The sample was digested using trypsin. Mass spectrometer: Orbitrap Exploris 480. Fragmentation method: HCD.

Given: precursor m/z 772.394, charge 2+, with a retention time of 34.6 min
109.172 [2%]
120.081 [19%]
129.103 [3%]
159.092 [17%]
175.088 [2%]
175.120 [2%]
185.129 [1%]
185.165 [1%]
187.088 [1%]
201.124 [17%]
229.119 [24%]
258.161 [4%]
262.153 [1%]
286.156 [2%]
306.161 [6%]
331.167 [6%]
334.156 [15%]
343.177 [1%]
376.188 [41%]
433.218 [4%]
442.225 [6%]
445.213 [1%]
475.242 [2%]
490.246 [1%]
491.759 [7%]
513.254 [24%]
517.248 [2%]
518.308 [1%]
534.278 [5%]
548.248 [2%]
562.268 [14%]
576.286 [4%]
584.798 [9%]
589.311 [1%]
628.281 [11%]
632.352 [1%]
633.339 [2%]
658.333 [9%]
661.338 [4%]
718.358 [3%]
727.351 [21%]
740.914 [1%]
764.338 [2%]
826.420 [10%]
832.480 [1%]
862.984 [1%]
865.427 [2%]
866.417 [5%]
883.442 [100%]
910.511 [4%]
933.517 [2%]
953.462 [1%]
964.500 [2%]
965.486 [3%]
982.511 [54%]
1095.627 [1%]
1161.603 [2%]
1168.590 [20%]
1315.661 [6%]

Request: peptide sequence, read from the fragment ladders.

Precursor at m/z 772.394 and 2+, hence neutral mass 1542.773 Da.

Here is the y series, read from the C-terminus and starting from water plus a proton (19.018):
y1 175.120: +156.102 = R
y2 262.153: +87.033 = S
y4 513.254: +251.101 = a gap that could be H + N
y5 628.281: +115.027 = D
y6 727.351: +99.070 = V
y7 826.420: +99.069 = V
y8 883.442: +57.022 = G
y9 982.511: +99.069 = V
y11 1315.661: +333.150 = a gap that could be F + W
Last y ion to MH+: 228.12 = a gap that could be D + L/I, or E + V

b ladder from the N-terminus, baseline proton = 1.007:
b2 229.119: +228.112 = a gap that could be D + L/I, or E + V, or M + P
b3 376.188: +147.069 = F
b4 562.268: +186.080 = W
b5 661.338: +99.070 = V
b6 718.358: +57.020 = G
b(n) 1168.590: +450.232 = a gap of unknown composition
Subtracting water and the last b ion from MH+: 357.18 = a gap of unknown composition

Between the cleavages of b 1168.590 and y 513.254, by the precursor mass: 137.06 = H
Between the cleavages of b 1168.590 and y 262.153, by the precursor mass: 114.05 = N

Combined: {228.112}FWVGVVDHNSR. These steps give only the mass of each gap.

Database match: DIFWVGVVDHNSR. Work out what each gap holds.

The gap of 228.112 is DI, calculated 228.111.
Calculated mass 1542.758 Da; observed 1542.773 Da.

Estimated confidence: firm
Fragment matches:
- imm. F, 120.081
- imm. W, 159.092
- y1, 175.120
- a2, 201.124
- b2, 229.119
- int. WV-CO, 258.161
- y2, 262.153
- int. WV, 286.156
- int. FW-CO, 306.161
- int. FW, 334.156
- int. WVG, 343.177
- b3, 376.188
- y8-H2O^2+, 433.218
- y8^2+, 442.225
- int. FWVG, 490.246
- y9^2+, 491.759
- y4, 513.254
- b4, 562.268
- y10-NH3^2+, 576.286
- b10^2+, 584.798
- y5, 628.281
- a5, 633.339
- y11^2+, 658.333
- b5, 661.338
- b6, 718.358
- y6, 727.351
- y7, 826.420
- y8-H2O, 865.427
- y8-NH3, 866.417
- y8, 883.442
- y9-H2O, 964.500
- y9-NH3, 965.486
- y9, 982.511
- b10, 1168.590
- y11, 1315.661